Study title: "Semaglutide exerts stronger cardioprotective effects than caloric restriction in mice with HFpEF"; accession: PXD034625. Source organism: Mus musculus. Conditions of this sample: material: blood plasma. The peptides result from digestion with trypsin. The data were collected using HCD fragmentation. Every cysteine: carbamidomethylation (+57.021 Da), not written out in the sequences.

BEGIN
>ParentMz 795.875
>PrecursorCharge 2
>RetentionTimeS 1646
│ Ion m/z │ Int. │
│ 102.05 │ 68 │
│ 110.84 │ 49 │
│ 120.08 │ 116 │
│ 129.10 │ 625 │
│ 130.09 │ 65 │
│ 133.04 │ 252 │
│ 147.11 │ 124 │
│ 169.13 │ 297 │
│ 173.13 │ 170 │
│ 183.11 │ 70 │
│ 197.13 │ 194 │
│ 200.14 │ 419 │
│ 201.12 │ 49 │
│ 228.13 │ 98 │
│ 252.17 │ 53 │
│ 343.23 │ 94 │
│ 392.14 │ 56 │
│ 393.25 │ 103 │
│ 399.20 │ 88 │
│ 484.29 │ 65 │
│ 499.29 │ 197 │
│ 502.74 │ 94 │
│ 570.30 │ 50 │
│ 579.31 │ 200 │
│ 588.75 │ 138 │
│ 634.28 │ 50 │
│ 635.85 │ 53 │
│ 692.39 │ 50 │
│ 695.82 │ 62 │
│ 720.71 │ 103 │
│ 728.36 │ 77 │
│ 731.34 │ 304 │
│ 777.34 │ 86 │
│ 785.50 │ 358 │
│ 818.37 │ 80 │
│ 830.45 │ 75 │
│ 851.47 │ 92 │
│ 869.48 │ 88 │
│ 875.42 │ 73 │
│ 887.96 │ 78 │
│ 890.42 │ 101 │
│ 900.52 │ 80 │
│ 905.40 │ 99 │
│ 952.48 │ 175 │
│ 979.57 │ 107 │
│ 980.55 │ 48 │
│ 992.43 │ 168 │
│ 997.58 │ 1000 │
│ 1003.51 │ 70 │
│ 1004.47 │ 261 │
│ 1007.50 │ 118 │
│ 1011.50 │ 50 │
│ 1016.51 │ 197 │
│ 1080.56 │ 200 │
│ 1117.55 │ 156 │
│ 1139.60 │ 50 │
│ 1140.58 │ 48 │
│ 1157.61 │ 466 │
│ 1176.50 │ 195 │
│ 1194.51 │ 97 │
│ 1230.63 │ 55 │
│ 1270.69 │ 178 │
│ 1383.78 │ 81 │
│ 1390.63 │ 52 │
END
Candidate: TVPVW(ox)SSSPPTCEK, 90%
Modified residues: oxidation on W5
Molecular formula: C69H107N17O24S
Calculated monoisotopic mass: 1589.7396 Da
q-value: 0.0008
Precursor neutral mass: 1589.735 Da
Stretches of unproven order: T1-V2, P3-V4, P10-E13
What each peak is: {"imm E": 102.05, "y1-H2O": 129.10, "y1-NH3": 130.09, "imm C(cam)": 133.04, "y1": 147.11, "a2": 173.13, "b2-H2O": 183.11, "b2": 201.12, "y10-H2O²⁺": 588.75, "y5": 634.28, "y12²⁺": 695.82, "y6": 731.34, "y7": 818.37, "y8": 905.40, "y9": 992.43, "y10-H2O": 1176.50, "y10": 1194.51, "y12": 1390.63}